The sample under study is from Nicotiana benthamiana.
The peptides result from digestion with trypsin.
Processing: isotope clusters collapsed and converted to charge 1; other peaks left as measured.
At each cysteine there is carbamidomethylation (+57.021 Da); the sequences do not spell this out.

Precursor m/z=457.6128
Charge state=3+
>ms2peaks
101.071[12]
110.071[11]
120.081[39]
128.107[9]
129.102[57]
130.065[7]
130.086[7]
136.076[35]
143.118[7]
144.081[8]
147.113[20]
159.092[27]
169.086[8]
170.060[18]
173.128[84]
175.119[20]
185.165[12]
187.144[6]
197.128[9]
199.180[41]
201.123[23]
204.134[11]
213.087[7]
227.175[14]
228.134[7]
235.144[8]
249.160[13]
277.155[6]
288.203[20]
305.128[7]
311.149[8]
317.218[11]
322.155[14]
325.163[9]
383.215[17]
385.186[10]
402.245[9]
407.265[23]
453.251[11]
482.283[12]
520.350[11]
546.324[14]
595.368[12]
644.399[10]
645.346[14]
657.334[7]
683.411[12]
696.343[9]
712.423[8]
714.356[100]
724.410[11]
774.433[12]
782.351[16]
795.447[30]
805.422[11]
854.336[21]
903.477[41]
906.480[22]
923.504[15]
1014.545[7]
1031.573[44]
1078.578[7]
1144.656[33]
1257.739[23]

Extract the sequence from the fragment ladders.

The neutral mass is 1369.817 Da for the 3+ precursor at m/z 457.6128.

The y-ion series, read from the C-terminus, with a start of 19.018 (water plus a proton):
y1 147.113: +128.095 = K
y2 204.134: +57.021 = G
y3 317.218: +113.084 = L/I
y5 546.324: +229.106 = a gap (could be Q + T, in either order)
y7 774.433: +228.109 = a gap (could be D + L/I, or E + V, or M + P, in either order)
y8 903.477: +129.044 = E
y9 1031.573: +128.096 = K
y10 1144.656: +113.083 = L/I
y11 1257.739: +113.083 = L/I
Subtracting the last y ion from MH+: 113.08 = L/I

The b ladder begins at 1.007 (a proton) and is read from the N-terminus:
b2 227.175: +226.168 = possibly L/I + L/I
b ion 712.423: +485.248 = unidentified residues

Joining the ladders at b 712.423 and y 774.433: 115.02 = D
Joining the ladders at b 712.423 and y 546.324: 113.08 = L/I

From these steps alone: LLLKEDL<gap 229.106>LGK. Mass does not tell L from I, so L stands for either.

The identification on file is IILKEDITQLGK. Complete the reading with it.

229.106: TQ, 229.106 by calculation
Its calculated mass is 1369.818 Da, and the precursor gives 1369.817.

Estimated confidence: secure
Annotated peaks: y1 147.11, y2 204.13, y3 317.22, y5 546.32, y7 774.43, y8 903.48, y9 1031.57, y10 1144.66, y11 1257.74, b2 227.18, b6 712.42, y1-H2O 129.10, y1-NH3 130.09, y9-NH3 1014.55, a2 199.18, imm Q 101.07